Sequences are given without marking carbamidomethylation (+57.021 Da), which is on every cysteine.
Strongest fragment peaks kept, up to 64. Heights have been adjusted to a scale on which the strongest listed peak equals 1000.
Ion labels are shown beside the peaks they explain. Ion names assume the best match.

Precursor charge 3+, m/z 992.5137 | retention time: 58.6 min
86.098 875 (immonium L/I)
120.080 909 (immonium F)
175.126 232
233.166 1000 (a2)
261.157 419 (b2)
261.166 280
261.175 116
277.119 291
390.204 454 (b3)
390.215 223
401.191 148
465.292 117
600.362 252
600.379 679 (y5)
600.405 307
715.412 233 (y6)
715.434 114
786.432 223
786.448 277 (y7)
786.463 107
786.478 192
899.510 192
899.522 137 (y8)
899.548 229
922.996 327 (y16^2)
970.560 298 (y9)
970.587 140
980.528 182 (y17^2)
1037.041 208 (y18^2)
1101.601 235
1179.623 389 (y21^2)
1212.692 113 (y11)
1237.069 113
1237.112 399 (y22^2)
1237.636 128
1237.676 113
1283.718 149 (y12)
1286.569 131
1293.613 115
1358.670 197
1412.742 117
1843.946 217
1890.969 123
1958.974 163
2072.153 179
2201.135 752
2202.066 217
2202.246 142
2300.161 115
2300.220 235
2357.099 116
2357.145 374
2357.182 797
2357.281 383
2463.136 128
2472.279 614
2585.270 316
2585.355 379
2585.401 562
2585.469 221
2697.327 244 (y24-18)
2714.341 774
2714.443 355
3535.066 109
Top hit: LFELDGVELDFEREALEAIADQAILR (confidence 99%)
PTMs: none
Chemical formula: C133H211N33O44
Mass error: -3.2 ppm
Matched intensity: 39%
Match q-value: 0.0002
Source protein: ATP-dependent Clp protease ATP-binding subunit ClpX (clpX, A0ABM9GT83)
Protein positions: 341-366
Protein's organism: Streptomyces globisporus

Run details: The sample originates from Streptomyces globisporus. Streptomyces isolates from the rhizosphere of wild medicinal plants are screened for novel bioactive compounds, with shotgun proteomics used to support discovery and characterization. Isolates were grown in ISP-4 broth for three days and their intracellular proteins were profiled. Conditions of this sample: material: mycelium; setting: rhizosphere isolate of wild medicinal plants; medium: ISP-4 broth; time: 3 days growth; extract: intracellular proteins, tryptic digest. Digested with trypsin. MS/MS acquired on TripleTOF 5600.